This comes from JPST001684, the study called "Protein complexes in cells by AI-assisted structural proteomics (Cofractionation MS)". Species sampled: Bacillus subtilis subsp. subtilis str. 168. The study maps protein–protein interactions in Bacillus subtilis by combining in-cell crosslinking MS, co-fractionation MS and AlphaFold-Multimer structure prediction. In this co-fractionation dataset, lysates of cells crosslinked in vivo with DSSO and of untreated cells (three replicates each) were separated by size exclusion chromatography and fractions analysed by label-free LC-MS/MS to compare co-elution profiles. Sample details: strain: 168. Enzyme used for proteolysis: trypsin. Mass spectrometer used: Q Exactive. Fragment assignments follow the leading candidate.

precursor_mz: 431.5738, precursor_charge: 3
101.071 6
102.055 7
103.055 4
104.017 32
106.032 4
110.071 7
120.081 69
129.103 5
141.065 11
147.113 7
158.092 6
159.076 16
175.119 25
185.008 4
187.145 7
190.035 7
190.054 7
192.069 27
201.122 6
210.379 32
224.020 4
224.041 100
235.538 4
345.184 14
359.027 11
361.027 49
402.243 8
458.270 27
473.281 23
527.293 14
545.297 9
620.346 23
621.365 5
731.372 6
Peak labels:
175.119	y1 +R
402.243	y3 +NI
473.281	y4 +A
620.346	y5 +F
345.184	b3 +RTS
458.270	b4 +L
545.297	b5 +S
158.092	y1-17
731.372	y6-17
527.293	b5-18
101.071	immonium Q
120.081	immonium F
Best candidate: RTSLSQFANIR, firm, 99%
Monoisotopic mass: 1291.6997 Da; Precursor mass error: -0.1 ppm; Explained intensity: 39%; Backbone bonds with an ion: 7 of 10; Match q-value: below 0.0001; Protein's organism: Bacillus subtilis; Measured neutral mass: 1291.700 Da; Residues whose order the peaks leave open: R1-S3, N9-I10